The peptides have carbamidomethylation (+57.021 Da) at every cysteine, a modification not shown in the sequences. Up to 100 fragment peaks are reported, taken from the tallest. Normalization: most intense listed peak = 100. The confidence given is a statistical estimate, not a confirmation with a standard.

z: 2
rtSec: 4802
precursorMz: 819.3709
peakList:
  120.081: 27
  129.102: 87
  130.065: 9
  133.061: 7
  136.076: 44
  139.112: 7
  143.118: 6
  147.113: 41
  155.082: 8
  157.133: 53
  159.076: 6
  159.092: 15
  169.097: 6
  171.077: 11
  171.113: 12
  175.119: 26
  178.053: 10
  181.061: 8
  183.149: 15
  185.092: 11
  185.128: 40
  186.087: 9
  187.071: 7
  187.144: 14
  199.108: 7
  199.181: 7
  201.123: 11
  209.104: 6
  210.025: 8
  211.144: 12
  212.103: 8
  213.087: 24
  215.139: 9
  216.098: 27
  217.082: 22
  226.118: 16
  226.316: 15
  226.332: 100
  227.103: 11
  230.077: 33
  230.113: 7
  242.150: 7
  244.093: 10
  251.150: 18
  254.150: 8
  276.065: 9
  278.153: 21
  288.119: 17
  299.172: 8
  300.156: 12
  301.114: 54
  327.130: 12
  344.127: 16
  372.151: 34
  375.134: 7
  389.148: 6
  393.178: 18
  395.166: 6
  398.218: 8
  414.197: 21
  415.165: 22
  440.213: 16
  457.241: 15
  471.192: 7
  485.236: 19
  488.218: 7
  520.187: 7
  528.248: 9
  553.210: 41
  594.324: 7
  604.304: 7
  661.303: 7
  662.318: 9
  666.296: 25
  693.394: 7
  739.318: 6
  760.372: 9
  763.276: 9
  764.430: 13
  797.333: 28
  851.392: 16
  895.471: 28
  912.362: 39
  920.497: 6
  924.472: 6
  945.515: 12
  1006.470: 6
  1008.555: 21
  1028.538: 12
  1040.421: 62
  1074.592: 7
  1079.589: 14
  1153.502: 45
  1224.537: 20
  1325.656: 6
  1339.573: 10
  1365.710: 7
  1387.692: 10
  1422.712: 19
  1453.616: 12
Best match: IANDAIQDMLCDMK, confident
Mods: only the fixed ones
Error: +0.8 ppm
Share of listed intensity explained: 43%
Bond coverage: 12 of 13
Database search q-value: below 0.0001
Organism: Rattus norvegicus
Residues the ladder does not order: I1-A2
Peak annotations: y(1)-H2O = 129.102; y(1) = 147.113; a(2) = 157.133; b(2) = 185.128; y(2) = 278.153; b(3) = 299.172; int(DAI) = 300.156; int(AND) = 301.114; int(ANDA) = 372.151; int(QDM) = 375.134; int(LCD) = 389.148; y(3) = 393.178; b(4) = 414.197; a(5) = 457.241; b(5) = 485.236; int(IQDM) = 488.218; int(DMLC) = 520.187; y(4) = 553.210; y(5) = 666.296; y(6) = 797.333; y(7) = 912.362; y(8) = 1040.421; y(9) = 1153.502; y(10) = 1224.537; y(11) = 1339.573; y(12) = 1453.616

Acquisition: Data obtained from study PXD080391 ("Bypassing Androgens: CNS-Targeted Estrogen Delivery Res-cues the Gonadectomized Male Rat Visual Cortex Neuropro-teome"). In terms of species, the sample is from Rattus norvegicus. Sample conditions: strain: Brown Norway; material: visual cortex. Digest: trypsin. MS/MS acquired on Orbitrap Exploris 480.